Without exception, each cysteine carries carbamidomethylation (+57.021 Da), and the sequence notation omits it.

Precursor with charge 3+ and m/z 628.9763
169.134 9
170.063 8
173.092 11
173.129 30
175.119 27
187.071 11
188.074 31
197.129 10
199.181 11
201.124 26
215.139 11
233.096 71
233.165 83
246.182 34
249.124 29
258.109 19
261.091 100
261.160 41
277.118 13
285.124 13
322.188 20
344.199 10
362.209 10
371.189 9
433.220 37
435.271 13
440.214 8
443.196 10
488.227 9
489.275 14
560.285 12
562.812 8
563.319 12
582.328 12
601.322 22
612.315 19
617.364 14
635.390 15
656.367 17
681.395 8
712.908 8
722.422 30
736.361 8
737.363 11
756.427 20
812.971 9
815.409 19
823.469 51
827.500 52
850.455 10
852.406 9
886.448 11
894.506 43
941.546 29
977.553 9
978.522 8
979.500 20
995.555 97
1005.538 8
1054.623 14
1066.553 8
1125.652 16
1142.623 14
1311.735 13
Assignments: y7+ at 852.41, b4+ at 488.23, b7+ at 815.41, b8+ at 886.45
Leading candidate: RAEMIVDAFNQMQGFK [0.90]
Modified residues: none
Theoretical neutral mass: 1883.9022 Da
Precursor error: +2.6 ppm
Matched intensity: 3%
Species: Bombyx mori
Likely also present: IFTATSSIIFR, charge 2, m/z 628.36; its peaks: y1+ at 175.12, b2+ at 261.16, y2+ at 322.19, b3+ at 362.21, y3+ at 435.27, y5+ at 635.39, y6+ at 722.42, y7+ at 823.47, y8+ at 894.51, y9+ at 995.56, y10+ at 1142.62

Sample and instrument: Sample origin: Bombyx mori. Sample details: material: whole animal; time: egg, freshly laid (white); stage: egg. Digestion was done with trypsin. Instrument: Orbitrap Exploris 480 (fragmentation by HCD).